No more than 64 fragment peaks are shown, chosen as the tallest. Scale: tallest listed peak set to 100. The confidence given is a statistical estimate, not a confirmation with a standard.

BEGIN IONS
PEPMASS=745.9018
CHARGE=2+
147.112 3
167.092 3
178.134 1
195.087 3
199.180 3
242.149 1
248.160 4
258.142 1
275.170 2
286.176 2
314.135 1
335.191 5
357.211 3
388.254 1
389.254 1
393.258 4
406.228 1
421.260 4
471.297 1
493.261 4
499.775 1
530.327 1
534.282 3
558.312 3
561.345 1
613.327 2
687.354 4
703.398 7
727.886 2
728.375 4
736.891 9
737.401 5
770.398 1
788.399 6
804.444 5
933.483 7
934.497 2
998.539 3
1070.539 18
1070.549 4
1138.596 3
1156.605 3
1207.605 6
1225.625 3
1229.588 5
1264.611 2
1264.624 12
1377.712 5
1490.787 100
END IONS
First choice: LIGHHETPLSASTK
ID confidence: firm, 99%
PTMs: none; Formula: C65H107N19O21; Calculated monoisotopic mass: 1489.7889 Da; Backbone bonds with an ion: 12 of 13; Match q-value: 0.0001; Precursor neutral mass: 1489.789 Da; Cleavage: one end was not made by the enzyme; Residues whose order the peaks leave open: P8-L9
Fragment assignments:
- y1, 147.112
- y2, 248.160
- y3, 335.191
- y4, 406.228
- y5, 493.261
- y7, 703.398
- y8, 804.444
- y9, 933.483
- y10, 1070.549
- y11, 1207.605
- y12, 1264.624
- y13, 1377.712
- b4, 421.260
- b5, 558.312
- b6, 687.354
- b7, 788.399
- b9, 998.539
- b9 2+, 499.775
- b11, 1156.605
- b7-H2O, 770.398
- b10-H2O 2+, 534.282
- b11-H2O, 1138.596
- b12-H2O, 1225.625
- a2, 199.180
- a4, 393.258
- precursor-H2O 2+, 736.891
- precursor, 1490.787
- GH-CO internal, 167.092
- GH internal, 195.087

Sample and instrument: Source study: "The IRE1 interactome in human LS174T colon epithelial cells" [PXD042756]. Species of origin: Homo sapiens. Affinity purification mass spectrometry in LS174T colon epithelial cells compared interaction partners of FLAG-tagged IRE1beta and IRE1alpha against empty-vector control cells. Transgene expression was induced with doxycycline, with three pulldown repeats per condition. Experimental condition: strain: LS174T; material: colon epithelial cell line. Digestion of the proteins employed trypsin. MS instrument: Q Exactive. These are deconvoluted peaks, so an ion of higher charge, the precursor included, can appear at its 1+ m/z.